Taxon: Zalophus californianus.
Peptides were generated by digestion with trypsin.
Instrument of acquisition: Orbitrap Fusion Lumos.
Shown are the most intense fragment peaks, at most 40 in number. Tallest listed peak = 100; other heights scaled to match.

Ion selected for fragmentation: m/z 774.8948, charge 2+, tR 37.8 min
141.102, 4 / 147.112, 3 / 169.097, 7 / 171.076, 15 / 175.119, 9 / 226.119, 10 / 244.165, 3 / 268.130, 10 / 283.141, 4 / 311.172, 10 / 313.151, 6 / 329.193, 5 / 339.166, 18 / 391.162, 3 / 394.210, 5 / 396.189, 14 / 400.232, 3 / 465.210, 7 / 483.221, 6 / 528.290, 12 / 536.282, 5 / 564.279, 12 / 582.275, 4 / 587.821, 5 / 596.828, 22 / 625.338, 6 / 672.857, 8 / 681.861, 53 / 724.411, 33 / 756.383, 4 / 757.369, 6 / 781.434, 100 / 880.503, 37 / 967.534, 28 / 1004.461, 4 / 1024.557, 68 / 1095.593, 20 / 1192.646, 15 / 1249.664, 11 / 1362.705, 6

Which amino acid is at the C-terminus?
Arginine, written R.

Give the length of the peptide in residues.
18 amino acid residues.

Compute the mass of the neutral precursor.
Take the m/z, subtract 1.00728, multiply what remains by 2, and you get 1547.775 Da.

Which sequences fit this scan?
GEP[Oxidation]GPAGSVGPVGAAGPR
Confidence: very likely, 90%

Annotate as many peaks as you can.
y9 = 781.434, y12 = 1024.557, y16^2 = 681.861, y10 = 880.503, y8 = 724.411, y11 = 967.534, y14^2 = 596.828, y13 = 1095.593, internal P[Oxidation]GPA = 339.166, internal P[Oxidation]G = 171.076, y14 = 1192.646, internal P[Oxidation]GPAG = 396.189, y6 = 528.290, y15 = 1249.664, internal GPA = 226.119, internal GPVG = 311.172, internal P[Oxidation]GP = 268.130, y1 = 175.119, y16-18^2 = 672.857, internal PA = 169.097, internal P[Oxidation]GPAGS = 483.221, y15^2 = 625.338, y16 = 1362.705, internal PAGS = 313.151, y3 = 329.193, y14-18^2 = 587.821, internal PA-28 = 141.102, internal GPAG = 283.141, y4 = 400.232